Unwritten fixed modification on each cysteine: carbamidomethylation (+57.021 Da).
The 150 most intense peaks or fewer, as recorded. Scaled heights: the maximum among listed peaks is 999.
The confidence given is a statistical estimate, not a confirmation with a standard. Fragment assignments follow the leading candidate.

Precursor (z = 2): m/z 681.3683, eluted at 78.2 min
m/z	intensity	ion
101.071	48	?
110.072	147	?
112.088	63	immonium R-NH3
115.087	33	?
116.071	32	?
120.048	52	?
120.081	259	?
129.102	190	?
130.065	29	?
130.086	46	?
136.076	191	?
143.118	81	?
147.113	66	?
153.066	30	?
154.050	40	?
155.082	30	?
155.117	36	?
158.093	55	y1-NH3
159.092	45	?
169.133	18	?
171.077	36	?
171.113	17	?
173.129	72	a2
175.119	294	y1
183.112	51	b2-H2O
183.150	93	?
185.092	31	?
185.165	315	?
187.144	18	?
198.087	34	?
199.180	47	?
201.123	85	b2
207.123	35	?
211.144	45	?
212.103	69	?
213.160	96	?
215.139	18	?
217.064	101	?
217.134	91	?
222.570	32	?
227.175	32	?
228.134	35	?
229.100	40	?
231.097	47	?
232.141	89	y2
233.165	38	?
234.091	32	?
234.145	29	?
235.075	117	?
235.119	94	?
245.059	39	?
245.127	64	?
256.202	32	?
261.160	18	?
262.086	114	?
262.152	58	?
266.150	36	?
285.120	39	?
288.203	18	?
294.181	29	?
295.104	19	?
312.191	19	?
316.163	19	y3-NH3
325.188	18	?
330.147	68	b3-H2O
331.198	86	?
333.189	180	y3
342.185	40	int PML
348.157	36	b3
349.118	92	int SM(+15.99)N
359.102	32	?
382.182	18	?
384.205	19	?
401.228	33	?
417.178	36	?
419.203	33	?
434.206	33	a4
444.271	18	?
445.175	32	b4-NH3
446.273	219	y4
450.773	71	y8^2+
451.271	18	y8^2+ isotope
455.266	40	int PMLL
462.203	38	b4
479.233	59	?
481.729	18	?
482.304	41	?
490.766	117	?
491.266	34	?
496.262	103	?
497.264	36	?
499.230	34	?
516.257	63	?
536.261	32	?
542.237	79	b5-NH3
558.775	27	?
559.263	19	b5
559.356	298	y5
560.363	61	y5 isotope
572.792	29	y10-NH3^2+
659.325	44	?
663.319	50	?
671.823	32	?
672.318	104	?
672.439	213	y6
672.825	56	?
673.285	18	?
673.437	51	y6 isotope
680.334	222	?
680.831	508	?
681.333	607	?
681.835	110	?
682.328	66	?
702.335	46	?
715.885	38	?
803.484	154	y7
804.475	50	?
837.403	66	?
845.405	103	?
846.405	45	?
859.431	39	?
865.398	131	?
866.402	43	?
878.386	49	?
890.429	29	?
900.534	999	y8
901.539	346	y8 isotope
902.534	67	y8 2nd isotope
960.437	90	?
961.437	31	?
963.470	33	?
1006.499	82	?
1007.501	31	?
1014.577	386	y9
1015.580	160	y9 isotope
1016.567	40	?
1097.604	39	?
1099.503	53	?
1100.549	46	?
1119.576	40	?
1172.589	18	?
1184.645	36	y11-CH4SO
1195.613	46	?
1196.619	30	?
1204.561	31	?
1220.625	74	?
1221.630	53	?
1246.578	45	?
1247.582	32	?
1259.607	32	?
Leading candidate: LSM(+15.99)NPMLLLTGR
How sure: 0.99
Mods: oxidation on M3
Mass error: +1.0 ppm
From protein: Alcohol dehydrogenase 1A (ADH1A, P07327)
Taxon: Homo sapiens
Precursor neutral mass: 1360.722 Da
Order taken from the database: L1-S2

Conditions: The analysed material came from Homo sapiens. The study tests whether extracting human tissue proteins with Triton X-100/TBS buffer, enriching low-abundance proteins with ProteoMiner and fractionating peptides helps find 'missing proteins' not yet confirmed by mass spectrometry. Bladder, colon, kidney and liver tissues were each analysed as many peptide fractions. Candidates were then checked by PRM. The sample: material: liver tissue; method: LC-MS/MS, Q Exactive HF. Precursors were fragmented using HCD.